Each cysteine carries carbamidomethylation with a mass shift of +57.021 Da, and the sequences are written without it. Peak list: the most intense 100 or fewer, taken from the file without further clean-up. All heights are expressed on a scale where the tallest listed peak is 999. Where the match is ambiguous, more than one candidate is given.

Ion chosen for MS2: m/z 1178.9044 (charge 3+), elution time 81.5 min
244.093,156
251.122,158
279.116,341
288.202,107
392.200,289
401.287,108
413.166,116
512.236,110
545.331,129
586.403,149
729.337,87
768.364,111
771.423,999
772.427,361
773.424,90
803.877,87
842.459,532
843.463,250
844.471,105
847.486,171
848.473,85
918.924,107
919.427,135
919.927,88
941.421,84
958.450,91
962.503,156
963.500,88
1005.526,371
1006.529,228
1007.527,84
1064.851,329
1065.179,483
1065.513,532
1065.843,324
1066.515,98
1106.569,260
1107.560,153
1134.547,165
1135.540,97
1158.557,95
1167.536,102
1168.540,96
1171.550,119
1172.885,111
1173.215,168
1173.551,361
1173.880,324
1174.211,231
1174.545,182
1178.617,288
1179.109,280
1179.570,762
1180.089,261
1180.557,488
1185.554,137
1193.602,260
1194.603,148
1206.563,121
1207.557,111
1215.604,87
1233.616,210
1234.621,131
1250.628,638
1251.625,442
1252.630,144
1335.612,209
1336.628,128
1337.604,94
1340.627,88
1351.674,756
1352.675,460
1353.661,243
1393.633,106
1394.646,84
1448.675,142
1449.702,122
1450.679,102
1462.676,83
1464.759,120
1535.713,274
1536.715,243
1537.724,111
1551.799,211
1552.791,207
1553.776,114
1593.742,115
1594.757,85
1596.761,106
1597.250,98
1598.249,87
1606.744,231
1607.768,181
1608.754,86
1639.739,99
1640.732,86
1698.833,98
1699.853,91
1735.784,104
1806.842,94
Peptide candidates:
1. MFIIDKVDGDVCSLNEFSITGSTYAPEGEVLK - secure
Formula: C156H244N36O53S2
Theoretical neutral mass: 3533.6946 Da
Matched intensity: 56%
Backbone bonds with an ion: 19 of 31
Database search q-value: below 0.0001
Protein: Sarcoplasmic/endoplasmic reticulum calcium ATPase 1 (Atp2a1, Q8R429)
Location: 366-397
Stretches of unproven order: M1-F2, I4-V7, G9-D10, S13-L14, N15-E16, P26-E27, G28-K32
Matched peaks:
244.093 internal-NE
251.122 a2
279.116 b2
392.200 b3
413.166 internal-PEGE
512.236 internal-PEGEV
545.331 y5
771.423 y7
772.427 y7 13C
773.424 y7 13C2
842.459 y8
843.463 y8 13C
844.471 y8 13C2
847.486 b7
918.924 b16++
919.427 b16++ 13C
919.927 b16++ 13C2
962.503 b8
963.500 b8 13C
1005.526 y9
1006.529 y9 13C
1007.527 y9 13C2
1106.569 y10
1134.547 b10
1171.550 b21++
1172.885 parent-H2O+++
1173.215 parent-H2O+++ 13C
1173.551 parent-H2O+++ 13C2
1173.880 parent-H2O+++ 13C3
1193.602 y11
1194.603 y11 13C
1206.563 b22-NH3++
1215.604 b11-H2O
1233.616 b11
1234.621 b11 13C
1250.628 y12
1251.625 y12 13C
1252.630 y12 13C2
1335.612 y25-H2O++
1351.674 y13
1352.675 y13 13C
1393.633 b12
1394.646 b12 13C
1449.702 y27-NH3++
1464.759 y14
1551.799 y15
1552.791 y15 13C
1593.742 b14
1594.757 b14 13C
1698.833 y16

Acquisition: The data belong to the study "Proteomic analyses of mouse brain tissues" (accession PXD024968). Taxonomy: Mus musculus. Tissue proteins run briefly into an SDS-PAGE gel, single band excised, trypsin digested; label-free shotgun LC-MS/MS on a Q Exactive HF; Mascot search against mouse SwissProt. Digestion was done with trypsin. Peptides were fragmented with HCD and the spectra were recorded on Q Exactive HF.